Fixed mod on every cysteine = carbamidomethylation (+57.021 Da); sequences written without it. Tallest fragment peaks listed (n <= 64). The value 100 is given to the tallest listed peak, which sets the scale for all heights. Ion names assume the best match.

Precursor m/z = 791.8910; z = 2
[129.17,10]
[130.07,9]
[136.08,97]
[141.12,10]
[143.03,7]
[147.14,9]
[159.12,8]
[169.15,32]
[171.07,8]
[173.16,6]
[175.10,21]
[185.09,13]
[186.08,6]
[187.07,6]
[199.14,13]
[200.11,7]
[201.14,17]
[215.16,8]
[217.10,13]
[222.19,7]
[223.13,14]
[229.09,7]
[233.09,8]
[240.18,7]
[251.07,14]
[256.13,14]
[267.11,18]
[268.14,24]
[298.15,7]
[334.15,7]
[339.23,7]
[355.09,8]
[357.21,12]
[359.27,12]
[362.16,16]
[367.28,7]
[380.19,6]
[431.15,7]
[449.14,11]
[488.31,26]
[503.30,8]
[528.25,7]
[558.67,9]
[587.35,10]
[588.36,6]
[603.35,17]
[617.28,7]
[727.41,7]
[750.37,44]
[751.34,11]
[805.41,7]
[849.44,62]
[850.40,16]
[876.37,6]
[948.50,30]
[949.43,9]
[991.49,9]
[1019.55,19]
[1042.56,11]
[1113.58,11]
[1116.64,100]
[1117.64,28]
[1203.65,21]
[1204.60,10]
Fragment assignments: 175.10 -> y1 | 359.27 -> y3 | 488.31 -> y4 | 603.35 -> y5 | 750.37 -> y6 | 849.44 -> y7 | 948.50 -> y8 | 1019.55 -> y9 | 1116.64 -> y10 | 1203.65 -> y11 | 727.41 -> y13++ | 217.10 -> b2 | 380.19 -> b3 | 199.14 -> b2-H2O | 362.16 -> b3-H2O | 449.14 -> b4-H2O | 617.28 -> b6-H2O | 805.41 -> a8 | 136.08 -> imm. Y | 751.34 -> y6 13C | 850.40 -> y7 13C | 949.43 -> y8 13C | 1117.64 -> y10 13C | 1204.60 -> y11 13C
Peptide call: ESYSPAVVFDEALR
Certainty: 99%
Chemical formula: C71H107N17O24
Calculated monoisotopic mass: 1581.7675 Da
Bond coverage: 12 of 13
Species: Mycolicibacterium smegmatis
Stretches of unproven order: A12-L13

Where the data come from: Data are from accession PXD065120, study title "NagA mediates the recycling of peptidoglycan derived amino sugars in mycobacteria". The biological material was derived from Mycolicibacterium smegmatis. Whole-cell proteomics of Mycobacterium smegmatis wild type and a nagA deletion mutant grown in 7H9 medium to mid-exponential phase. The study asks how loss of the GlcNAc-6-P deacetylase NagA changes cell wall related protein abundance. Experimental condition: material: whole cells; medium: Middlebrook 7H9; time: mid-exponential phase (OD600 0.8); genotype: nagA deletion mutant. Proteolytic enzyme: trypsin. The instrument was Orbitrap Fusion. Fragment masses are of low resolution, good to about 0.5 m/z.